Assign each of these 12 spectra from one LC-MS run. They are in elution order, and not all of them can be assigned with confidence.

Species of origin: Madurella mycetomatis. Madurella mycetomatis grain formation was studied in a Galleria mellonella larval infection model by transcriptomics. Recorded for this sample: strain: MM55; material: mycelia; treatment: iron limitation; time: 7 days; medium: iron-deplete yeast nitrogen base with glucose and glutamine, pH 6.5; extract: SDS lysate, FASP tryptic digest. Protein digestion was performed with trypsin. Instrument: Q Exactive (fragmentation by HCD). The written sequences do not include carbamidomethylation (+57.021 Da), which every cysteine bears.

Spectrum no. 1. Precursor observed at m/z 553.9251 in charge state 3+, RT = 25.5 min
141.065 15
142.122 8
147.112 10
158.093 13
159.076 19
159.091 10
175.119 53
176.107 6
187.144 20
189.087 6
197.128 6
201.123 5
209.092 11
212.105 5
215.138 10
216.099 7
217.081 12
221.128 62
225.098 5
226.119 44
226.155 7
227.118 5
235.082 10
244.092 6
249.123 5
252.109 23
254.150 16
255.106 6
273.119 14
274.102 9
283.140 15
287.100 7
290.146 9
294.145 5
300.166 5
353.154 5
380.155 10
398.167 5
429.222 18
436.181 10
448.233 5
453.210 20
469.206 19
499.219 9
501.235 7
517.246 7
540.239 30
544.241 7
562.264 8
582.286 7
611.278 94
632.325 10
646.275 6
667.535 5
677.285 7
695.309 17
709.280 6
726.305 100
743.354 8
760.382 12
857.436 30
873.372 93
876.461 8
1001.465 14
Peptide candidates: {"GTLTN(deam)GNKFDASYDR": "likely, 80%", "GTLTNGN(deam)KFDASYDR": "unlikely, 10%"}
Protein match: peptidylprolyl isomerase (MMYC01_207923, A0A175VSD8) | Position in protein: 35-49
Fragment ions for the leading candidate: 141.065 b2-H2O, 158.093 y1-NH3, 159.076 b2, 175.119 y1, 187.144 TL-CO internal, 189.087 TN(deam)-CO internal, 197.128 TL-H2O internal, 215.138 TL internal, 217.081 TN(deam) internal, 254.150 b3-H2O, 273.119 y2-NH3, 274.102 TN(deam)G internal, 287.100 N(deam)GN internal, 290.146 y2, 300.166 GNK internal, 436.181 y3-NH3, 453.210 y3, 501.235 y8++, 540.239 y4, 611.278 y5, 709.280 y6-NH3, 726.305 y6, 873.372 y7, 1001.465 y8

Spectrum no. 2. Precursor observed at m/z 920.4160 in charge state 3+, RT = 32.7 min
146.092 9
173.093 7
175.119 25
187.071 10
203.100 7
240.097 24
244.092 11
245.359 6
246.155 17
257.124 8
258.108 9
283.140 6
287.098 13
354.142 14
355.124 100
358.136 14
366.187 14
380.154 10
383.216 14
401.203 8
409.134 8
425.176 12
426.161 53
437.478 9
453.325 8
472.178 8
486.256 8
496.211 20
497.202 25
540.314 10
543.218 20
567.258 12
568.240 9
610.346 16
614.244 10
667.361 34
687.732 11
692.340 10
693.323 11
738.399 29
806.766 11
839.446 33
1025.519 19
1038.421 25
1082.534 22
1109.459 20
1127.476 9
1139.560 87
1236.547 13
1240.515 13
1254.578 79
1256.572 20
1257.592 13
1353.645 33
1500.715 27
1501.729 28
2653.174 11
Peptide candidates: {"QQDAAAGGAGGGDAMFVDGGGETAGGAVHAR with an M+1 precursor": "confident, 99%"}
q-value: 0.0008 | Protein match: Replication factor A protein 2 (MMYC01_205912, A0A175W2E2) | Position in protein: 177-207 | Order not shown by the fragments: D3-A14, G21-E22, G26-V28
Fragment ions: 173.093 TA internal, 175.119 y1, 187.071 DA internal, 240.097 b2-NH3, 244.092 QD internal, 246.155 y2, 257.124 b2, 258.108 DAA internal, 287.098 GGGD internal, 354.142 b3-H2O, 355.124 b3-NH3, 366.187 y3-NH3, 383.216 y3, 425.176 b4-H2O, 426.161 b4-NH3, 496.211 b5-H2O, 497.202 b5-NH3, 567.258 b6-H2O, 568.240 b6-NH3, 610.346 y6, 667.361 y7, 738.399 y8, 839.446 y9, 1025.519 y11, 1038.421 b13-H2O, 1082.534 y12, 1109.459 b14-H2O, 1127.476 b14, 1139.560 y13, 1240.515 b15-H2O, 1254.578 y14, 1353.645 y15, 1500.715 y16, 1501.729 y16 isotope

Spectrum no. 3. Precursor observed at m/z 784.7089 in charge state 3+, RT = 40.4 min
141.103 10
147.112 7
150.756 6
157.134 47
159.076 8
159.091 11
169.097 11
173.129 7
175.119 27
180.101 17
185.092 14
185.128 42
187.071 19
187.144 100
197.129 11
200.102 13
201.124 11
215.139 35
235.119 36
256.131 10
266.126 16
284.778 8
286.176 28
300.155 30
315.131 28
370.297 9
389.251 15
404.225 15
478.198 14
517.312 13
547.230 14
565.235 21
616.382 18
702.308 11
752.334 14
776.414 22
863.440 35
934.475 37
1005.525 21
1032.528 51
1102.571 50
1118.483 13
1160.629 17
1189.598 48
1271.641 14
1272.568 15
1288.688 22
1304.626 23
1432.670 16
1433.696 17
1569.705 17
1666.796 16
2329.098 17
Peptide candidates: {"LADAQWPHQDSPAASCVLTQR with an M+1 precursor": "likely, 80%", "LADAQ(deam)WPHQDSPAASCVLTQR": "unlikely, 15%"}
The extra dalton could be deamidation or an isotope peak.
Protein match: G domain-containing protein (MMYC01_201089, A0A175WGE2) | Position in protein: 367-387
Fragment ions for the leading candidate: 141.103 PA-CO internal, 157.134 a2, 159.076 AS internal, 159.091 immonium W, 169.097 PA internal, 175.119 y1, 185.092 SP internal, 185.128 b2, 187.071 AD internal, 187.144 LT-CO internal, 197.129 LT-H2O internal, 200.102 AQ internal, 215.139 LT internal, 235.119 PH internal, 256.131 SPA internal, 266.126 HQ internal, 300.155 b3, 315.131 DAQ internal, 404.225 y3, 517.312 y4, 565.235 PHQDS internal, 616.382 y5, 776.414 y6, 863.440 y7, 934.475 y8, 1005.525 y9, 1102.571 y10, 1189.598 y11, 1304.626 y12, 1432.670 y13, 1666.796 y15

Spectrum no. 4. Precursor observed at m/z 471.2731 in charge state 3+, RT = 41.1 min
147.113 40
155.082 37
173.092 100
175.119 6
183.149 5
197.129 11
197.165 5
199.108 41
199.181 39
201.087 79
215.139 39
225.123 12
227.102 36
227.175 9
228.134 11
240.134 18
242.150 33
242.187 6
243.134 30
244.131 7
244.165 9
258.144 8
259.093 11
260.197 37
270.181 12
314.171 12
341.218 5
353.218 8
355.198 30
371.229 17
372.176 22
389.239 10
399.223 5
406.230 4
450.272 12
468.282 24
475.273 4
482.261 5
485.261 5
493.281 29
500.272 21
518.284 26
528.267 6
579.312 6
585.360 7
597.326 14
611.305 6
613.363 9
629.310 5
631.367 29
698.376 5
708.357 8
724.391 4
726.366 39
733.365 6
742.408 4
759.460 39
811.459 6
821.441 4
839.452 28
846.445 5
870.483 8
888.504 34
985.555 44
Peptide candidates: {"AELLPEKIEEIK": "confident, 99%"}
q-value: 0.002 | Protein match: Citrate synthase (MMYC01_206913, A0A175VXP6) | Position in protein: 46-57 | Order not shown by the fragments: A1-E2
Fragment ions: 147.113 y1, 173.092 a2, 199.108 PE-CO internal, 199.181 LL-CO internal, 201.087 b2, 215.139 EL-CO internal, 225.123 EL-H2O internal, 227.102 PE internal, 227.175 LL internal, 240.134 EK-H2O internal, 242.187 y2-H2O, 243.134 EL internal, 258.144 EK internal, 259.093 EE internal, 260.197 y2, 314.171 b3, 355.198 PEK internal, 371.229 y3-H2O, 372.176 IEE internal, 389.239 y3, 468.282 LPEK internal, 485.261 IEEI internal, 493.281 y8++, 500.272 y4-H2O, 518.284 y4, 597.326 PEKIE internal, 631.367 y5, 726.366 PEKIEE internal, 759.460 y6, 888.504 y7, 985.555 y8

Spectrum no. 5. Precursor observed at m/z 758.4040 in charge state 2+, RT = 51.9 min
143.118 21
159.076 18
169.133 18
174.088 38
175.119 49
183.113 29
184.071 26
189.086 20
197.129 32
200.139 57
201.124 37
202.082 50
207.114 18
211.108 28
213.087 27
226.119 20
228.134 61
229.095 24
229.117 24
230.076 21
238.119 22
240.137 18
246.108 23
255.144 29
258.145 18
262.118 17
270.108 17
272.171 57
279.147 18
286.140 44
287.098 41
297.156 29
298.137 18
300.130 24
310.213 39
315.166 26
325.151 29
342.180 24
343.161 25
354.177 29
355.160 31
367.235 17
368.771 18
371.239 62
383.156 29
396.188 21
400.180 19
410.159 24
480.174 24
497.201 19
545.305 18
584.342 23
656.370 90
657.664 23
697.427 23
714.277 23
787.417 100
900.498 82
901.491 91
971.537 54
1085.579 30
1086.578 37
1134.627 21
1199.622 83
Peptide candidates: {"NSINNALMGVEVPR with an M+2 precursor": "probable, 90%"}
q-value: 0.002 | Protein match: Homoaconitase, mitochondrial (MMYC01_206528, A0A175VYP3) | Position in protein: 692-705 | Order not shown by the fragments: N1-S2, G9-E11
Fragment ions: 174.088 a2, 175.119 y1, 184.071 b2-H2O, 202.082 b2, 255.144 y2-NH3, 272.171 y2, 286.140 GVE internal, 297.156 b3-H2O, 298.137 b3-NH3, 300.130 NNA internal, 315.166 b3, 342.180 INN internal, 371.239 y3, 656.370 y6, 787.417 y7, 900.498 y8, 971.537 y9, 1085.579 y10, 1086.578 y10 isotope, 1199.622 y11

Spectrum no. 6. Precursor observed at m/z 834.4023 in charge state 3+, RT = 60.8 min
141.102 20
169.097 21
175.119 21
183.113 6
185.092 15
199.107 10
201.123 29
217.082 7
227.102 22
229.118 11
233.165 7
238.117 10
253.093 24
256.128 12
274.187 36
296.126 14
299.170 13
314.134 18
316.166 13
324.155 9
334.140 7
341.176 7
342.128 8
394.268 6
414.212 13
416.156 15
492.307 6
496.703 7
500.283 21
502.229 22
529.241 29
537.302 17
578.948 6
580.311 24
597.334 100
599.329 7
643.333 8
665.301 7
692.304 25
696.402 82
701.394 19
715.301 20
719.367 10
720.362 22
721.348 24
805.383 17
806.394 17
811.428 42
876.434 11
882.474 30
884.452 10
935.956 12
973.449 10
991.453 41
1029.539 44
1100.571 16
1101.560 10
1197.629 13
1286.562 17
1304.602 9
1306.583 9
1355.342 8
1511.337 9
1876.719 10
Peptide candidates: {"LYHDYLADPESPAFADVPPEVR": "confident, 99%"}
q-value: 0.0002 | Protein match: Hydroxymethylglutaryl-CoA synthase (MMYC01_206397, A0A175W068) | Position in protein: 280-301 | Order not shown by the fragments: L1-H3, P9-S11, P19-E20
Fragment ions: 141.102 PA-CO internal, 169.097 PA internal, 175.119 y1, 185.092 SP internal, 199.107 PE-CO internal, 201.123 EV-CO internal, 217.082 ES internal, 227.102 PE internal, 229.118 EV internal, 238.117 SPA-H2O internal, 253.093 HD internal, 256.128 SPA internal, 274.187 y2, 296.126 PES-H2O internal, 299.170 y5++, 314.134 PES internal, 316.166 PAF internal, 324.155 PPE internal, 334.140 FAD internal, 342.128 DPE internal, 414.212 b3, 416.156 YHD internal, 500.283 y4, 502.229 PAFAD internal, 529.241 b4, 580.311 y5-NH3, 597.334 y5, 692.304 b5, 696.402 y6, 805.383 b6, 811.428 y7, 876.434 b7, 882.474 y8, 973.449 b8-H2O, 991.453 b8, 1029.539 y9, 1100.571 y10, 1197.629 y11, 1286.562 b11-H2O

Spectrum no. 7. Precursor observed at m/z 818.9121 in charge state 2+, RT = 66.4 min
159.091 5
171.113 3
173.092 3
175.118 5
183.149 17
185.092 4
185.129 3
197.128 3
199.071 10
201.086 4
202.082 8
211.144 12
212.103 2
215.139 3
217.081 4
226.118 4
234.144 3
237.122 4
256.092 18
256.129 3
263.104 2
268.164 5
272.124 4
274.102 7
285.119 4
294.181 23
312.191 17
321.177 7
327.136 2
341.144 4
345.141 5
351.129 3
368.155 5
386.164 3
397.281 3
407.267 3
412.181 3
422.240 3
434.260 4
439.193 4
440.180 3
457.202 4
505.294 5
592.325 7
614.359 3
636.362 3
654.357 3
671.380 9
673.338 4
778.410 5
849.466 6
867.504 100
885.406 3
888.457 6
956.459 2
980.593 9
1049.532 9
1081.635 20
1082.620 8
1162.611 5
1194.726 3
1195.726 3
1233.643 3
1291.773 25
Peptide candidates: {"SNTTAIAEAWSALSSK": "probable, 90%"}
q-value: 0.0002 | Protein match: Tubulin alpha chain (MMYC01_202295, A0A175W8P0) | Position in protein: 379-394 | Order not shown by the fragments: S1-N2, A7-A9, S15-K16
Fragment ions: 159.091 immonium W, 202.082 b2, 234.144 y2, 285.119 b3-H2O, 321.177 y3, 386.164 b4-H2O, 434.260 y4, 457.202 b5-H2O, 505.294 y5, 592.325 y6, 778.410 y7, 1049.532 y10, 1162.611 y11, 1233.643 y12

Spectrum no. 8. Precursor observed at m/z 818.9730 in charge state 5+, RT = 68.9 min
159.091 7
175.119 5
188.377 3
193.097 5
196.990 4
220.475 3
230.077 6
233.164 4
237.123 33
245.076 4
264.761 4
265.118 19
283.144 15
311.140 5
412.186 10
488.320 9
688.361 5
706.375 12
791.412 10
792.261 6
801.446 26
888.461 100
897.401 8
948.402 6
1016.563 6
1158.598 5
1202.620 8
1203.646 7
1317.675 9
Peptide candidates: {"TYFYQN(deam)ESGYGGDFIYDHAEGDKIDWKPGMDLTVR with an M+2 precursor": "likely, 65%", "TYFYQ(deam)NESGYGGDFIYDHAEGDKIDWKPGMDLTVR with an M+2 precursor": "unlikely, 15%", "TYFYQNESGYGGDFIYDHAEGDKIDWKPGMDLTVR with an M+3 precursor": "unlikely, 10%"}
The extra dalton could be deamidation or an isotope peak.
Protein match: Nucleosome assembly protein 1 (MMYC01_200720, A0A175WFQ0) | Position in protein: 234-268
Fragment ions for the leading candidate: 159.091 immonium W, 175.119 y1, 230.077 GGD internal, 237.123 a2, 245.076 N(deam)E internal, 265.118 b2, 283.144 YF-CO internal, 311.140 YF internal, 412.186 b3, 488.320 y4, 791.412 y7, 888.461 y8, 1016.563 y9, 1202.620 y10, 1317.675 y11

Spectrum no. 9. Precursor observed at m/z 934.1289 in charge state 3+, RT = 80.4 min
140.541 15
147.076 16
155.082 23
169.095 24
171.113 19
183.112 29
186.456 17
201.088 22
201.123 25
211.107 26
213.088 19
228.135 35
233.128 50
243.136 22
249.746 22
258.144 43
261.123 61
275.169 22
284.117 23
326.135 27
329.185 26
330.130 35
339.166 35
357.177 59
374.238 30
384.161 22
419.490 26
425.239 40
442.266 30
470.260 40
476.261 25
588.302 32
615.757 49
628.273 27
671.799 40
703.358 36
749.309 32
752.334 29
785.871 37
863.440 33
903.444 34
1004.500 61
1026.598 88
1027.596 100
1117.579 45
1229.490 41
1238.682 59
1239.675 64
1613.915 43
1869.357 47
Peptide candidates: {"INPYMSNPCHIELILTEAEEAVQK with an M+1 precursor": "probable, 90%"}
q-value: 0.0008 | Protein match: Large ribosomal subunit protein uL22 (MMYC01_204775, A0A175W5M6) | Position in protein: 159-182 | Order not shown by the fragments: I1-N2, P3-I14, E17-A18, E19-A21, Q23-K24
Fragment ions: 211.107 b2-NH3, 228.135 b2, 258.144 y2-NH3, 275.169 y2, 374.238 y3, 703.358 y6, 903.444 y8, 1004.500 y9, 1117.579 y10

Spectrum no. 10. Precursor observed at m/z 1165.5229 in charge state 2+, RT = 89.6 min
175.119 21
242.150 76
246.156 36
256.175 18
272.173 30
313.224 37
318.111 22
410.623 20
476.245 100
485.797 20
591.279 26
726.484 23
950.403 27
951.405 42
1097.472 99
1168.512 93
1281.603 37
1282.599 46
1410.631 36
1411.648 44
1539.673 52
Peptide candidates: {"AGLVMDAMEELAFTEEDTEAR with an M+2 precursor": "confident, 99%"}
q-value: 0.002 | Protein match: Ribosomal protein L11 methyltransferase (MMYC01_208528, A0A175VTC2) | Position in protein: 240-260 | Order not shown by the fragments: A1-L3, V4-M8, T14-E16, T18-E19
Fragment ions: 175.119 y1, 242.150 b3, 246.156 y2, 318.111 MDA internal, 476.245 y4, 591.279 y5, 950.403 y8, 951.405 y8 isotope, 1097.472 y9, 1168.512 y10, 1281.603 y11, 1282.599 y11 isotope, 1410.631 y12, 1539.673 y13

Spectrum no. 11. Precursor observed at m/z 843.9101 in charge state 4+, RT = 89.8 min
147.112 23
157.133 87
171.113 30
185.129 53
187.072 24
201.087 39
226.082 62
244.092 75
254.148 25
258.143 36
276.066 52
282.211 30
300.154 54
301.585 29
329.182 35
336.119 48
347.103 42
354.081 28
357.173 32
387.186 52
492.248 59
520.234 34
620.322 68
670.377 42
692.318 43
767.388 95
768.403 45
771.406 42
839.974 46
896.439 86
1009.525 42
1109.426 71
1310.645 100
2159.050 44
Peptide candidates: {"IADGYDQACDIAVAELDKISDVIEFSKEEK with an M+1 precursor": "probable, 90%"}
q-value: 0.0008 | Protein match: T-complex protein 1 subunit epsilon (MMYC01_200049, A0A150AS76) | Position in protein: 138-167 | Order not shown by the fragments: I1-A2, D6-D10, I11-I19, S20-V22, S26-E29
Fragment ions: 147.112 y1, 157.133 a2, 171.113 AV internal, 185.129 b2, 187.072 AD internal, 201.087 AE internal, 244.092 DQ internal, 258.143 y2-H2O, 276.066 CD internal, 300.154 b3, 329.182 a4, 336.119 DGY internal, 347.103 ACD internal, 357.173 b4, 387.186 y3-H2O, 520.234 b5, 620.322 y5, 767.388 y6, 896.439 y7, 1009.525 y8, 1109.426 b10, 1310.645 y11

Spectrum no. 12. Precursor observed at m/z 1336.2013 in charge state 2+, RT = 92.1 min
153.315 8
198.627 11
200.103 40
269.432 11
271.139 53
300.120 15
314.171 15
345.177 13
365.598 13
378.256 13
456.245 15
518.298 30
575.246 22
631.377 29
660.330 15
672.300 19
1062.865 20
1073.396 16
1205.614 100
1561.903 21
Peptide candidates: {"AQAIAELNGLELEIPSDFQIGVTNK with an M+1 precursor": "possible, 50%", "AQAIAELN(deam)GLELEIPSDFQIGVTNK": "unlikely, 10%"}
The extra dalton could be deamidation or an isotope peak.
Fragment ions for the leading candidate: 200.103 b2, 271.139 b3, 300.120 PSD internal, 314.171 IAE internal, 345.177 y3-NH3, 518.298 y5, 575.246 PSDFQ internal, 631.377 y6, 1205.614 y11